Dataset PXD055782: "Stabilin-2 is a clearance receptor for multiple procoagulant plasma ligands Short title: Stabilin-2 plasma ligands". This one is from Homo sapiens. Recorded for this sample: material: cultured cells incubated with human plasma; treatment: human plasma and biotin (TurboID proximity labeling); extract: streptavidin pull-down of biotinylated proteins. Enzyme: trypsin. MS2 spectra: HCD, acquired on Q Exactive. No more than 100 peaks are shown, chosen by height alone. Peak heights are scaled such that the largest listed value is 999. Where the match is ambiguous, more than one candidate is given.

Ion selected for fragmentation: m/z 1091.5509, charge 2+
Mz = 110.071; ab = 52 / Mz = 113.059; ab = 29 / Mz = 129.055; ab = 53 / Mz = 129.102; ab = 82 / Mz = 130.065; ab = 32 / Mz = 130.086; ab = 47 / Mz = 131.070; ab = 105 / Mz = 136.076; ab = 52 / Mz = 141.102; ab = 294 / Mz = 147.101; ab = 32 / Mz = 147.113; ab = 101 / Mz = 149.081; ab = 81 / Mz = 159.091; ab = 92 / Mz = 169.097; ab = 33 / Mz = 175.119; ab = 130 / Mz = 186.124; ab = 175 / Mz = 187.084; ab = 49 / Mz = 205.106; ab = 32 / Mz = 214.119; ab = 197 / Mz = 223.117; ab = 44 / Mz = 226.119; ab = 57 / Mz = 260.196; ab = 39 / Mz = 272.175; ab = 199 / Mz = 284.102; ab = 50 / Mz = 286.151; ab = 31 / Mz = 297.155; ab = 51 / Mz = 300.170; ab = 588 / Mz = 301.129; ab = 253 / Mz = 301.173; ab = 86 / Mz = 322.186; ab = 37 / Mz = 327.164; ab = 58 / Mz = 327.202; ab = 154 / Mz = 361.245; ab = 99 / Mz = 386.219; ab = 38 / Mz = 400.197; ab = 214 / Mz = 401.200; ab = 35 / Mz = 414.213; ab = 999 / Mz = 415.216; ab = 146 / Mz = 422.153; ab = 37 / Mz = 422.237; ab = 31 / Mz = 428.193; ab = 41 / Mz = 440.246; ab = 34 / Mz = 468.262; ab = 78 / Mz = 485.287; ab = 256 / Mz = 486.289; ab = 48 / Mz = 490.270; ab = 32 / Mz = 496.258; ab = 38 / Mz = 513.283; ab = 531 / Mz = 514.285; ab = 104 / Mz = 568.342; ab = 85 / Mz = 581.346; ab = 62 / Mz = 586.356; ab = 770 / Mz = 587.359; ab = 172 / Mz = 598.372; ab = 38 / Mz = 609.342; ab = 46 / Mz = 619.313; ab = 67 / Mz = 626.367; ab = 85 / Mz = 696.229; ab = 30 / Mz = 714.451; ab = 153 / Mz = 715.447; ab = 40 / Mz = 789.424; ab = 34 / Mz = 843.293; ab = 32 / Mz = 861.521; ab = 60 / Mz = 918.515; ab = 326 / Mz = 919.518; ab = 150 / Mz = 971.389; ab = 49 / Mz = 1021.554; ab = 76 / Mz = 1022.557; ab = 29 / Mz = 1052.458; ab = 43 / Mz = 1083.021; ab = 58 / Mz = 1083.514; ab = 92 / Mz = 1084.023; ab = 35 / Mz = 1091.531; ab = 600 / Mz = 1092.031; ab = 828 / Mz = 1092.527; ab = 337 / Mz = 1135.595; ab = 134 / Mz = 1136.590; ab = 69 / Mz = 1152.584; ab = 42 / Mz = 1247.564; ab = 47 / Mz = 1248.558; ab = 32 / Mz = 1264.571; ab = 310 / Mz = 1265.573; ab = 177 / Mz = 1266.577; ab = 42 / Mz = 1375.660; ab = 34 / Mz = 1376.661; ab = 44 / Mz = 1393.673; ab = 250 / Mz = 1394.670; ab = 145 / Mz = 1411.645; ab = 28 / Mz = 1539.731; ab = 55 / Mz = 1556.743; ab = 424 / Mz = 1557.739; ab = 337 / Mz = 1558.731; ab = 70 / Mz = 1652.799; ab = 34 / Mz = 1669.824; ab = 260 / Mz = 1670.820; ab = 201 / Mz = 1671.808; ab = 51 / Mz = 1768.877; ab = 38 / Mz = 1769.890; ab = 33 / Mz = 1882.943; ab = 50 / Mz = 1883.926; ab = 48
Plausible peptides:
  IWNVIYEENC[Carbamidomethyl]FKPQTIK	very strong
Monoisotopic mass: 2181.0929 Da; Share of listed intensity explained: 63%; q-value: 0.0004; Protein: ERO1-like protein alpha (ERO1A, Q96HE7); Organism: Homo sapiens; Precursor neutral mass: 2181.087 Da
Peak annotations: 147.113 y1+; 260.196 y2+; 361.245 y3+; 586.356 y5+; 714.451 y6+; 861.521 y7+; 1021.554 y8+; 1135.595 y9+; 1393.673 y11+; 1556.743 y12+; 1669.824 y13+; 1768.877 y14+; 1882.943 y15+; 300.170 b2+; 414.213 b3+; 513.283 b4+; 626.367 b5+; 789.424 b6+; 129.102 y1-H2O+; 130.086 y1-NH3+; 568.342 y5-H2O+; 1375.660 y11-H2O+; 1376.661 y11-NH3+; 1539.731 y12-NH3+; 1652.799 y13-NH3+; 496.258 b4-NH3+; 609.342 b5-NH3+; 272.175 a2+; 386.219 a3+; 485.287 a4+; 598.372 a5+; 186.124 int NV-CO; 214.119 int NV; 226.119 int PQ; 301.129 int WN; 327.164 int PQT; 327.202 int NVI; 400.197 int WNV; 422.153 int YEE; 136.076 immonium Y; 159.091 immonium W; 301.173 b2+ isotope; 401.200 int WNV isotope; 415.216 b3+ isotope; 486.289 a4+ isotope; 514.285 b4+ isotope; 587.359 y5+ isotope; 1022.557 y8+ isotope; 1136.590 y9+ isotope; 1394.670 y11+ isotope; 1557.739 y12+ isotope; 1558.731 y12+ 2nd isotope; 1670.820 y13+ isotope; 1769.890 y14+ isotope